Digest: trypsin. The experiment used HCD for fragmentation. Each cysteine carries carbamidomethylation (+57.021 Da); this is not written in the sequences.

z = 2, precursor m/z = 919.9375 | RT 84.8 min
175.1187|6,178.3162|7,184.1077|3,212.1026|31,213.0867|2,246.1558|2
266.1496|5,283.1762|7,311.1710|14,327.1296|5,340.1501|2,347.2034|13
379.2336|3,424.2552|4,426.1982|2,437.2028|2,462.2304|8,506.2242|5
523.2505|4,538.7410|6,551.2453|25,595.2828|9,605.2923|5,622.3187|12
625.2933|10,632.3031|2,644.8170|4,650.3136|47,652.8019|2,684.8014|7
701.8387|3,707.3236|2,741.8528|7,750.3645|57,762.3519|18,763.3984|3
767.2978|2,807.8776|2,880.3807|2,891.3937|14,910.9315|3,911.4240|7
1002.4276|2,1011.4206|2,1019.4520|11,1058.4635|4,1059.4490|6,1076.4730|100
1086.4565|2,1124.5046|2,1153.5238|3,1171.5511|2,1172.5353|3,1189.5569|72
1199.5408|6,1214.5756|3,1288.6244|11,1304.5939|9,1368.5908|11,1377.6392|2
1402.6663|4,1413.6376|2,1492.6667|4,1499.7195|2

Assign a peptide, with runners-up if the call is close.
[Gln->pyro-Glu]-QLDPNVIGQEHYDTAR (0.99)

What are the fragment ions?
1076.47 (y9), 1189.56 (y10), 750.36 (y13++), 650.31 (b6), 212.10 (int(PN)), 551.25 (b5), 762.35 (y6), 891.39 (y7), 311.17 (int(PNV)), 347.20 (y3), 622.32 (a6), 1288.62 (y11), 1019.45 (y8), 625.29 (y5), 595.28 (y10++), 462.23 (y4), 741.85 (y13-NH3++), 911.42 (parent-NH3++), 175.12 (y1), 1059.45 (y9-NH3), 538.74 (y9++), 327.13 (int(DPN)), 1402.67 (y12), 523.25 (a5), 644.82 (y11++), 424.26 (int(PNVI)), 1492.67 (b13), 1058.46 (y9-H2O), 1214.58 (b11), 763.40 (b7), 701.84 (y12++), 1172.54 (y10-NH3), 910.93 (parent-H2O++), 184.11 (int(PN-CO)), 1171.55 (y10-H2O), 340.15 (b3), 246.16 (y2), 213.09 (int(DP)), 437.20 (b4), 1499.72 (y13), 426.20 (int(DPNV)), 807.88 (y14++), 1002.43 (y8-NH3), 632.30 (b6-H2O), 1377.64 (b12)

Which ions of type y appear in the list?
y1, y2, y3, y4, y5, y6, y7, y8, y9, y10, y11, y12, y13 and y14.

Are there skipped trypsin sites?
Count: 0.

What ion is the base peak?
The ion at m/z 1076.4730 is y9, corresponding to the last 9 residues (GQEHYDTAR), charge 1+.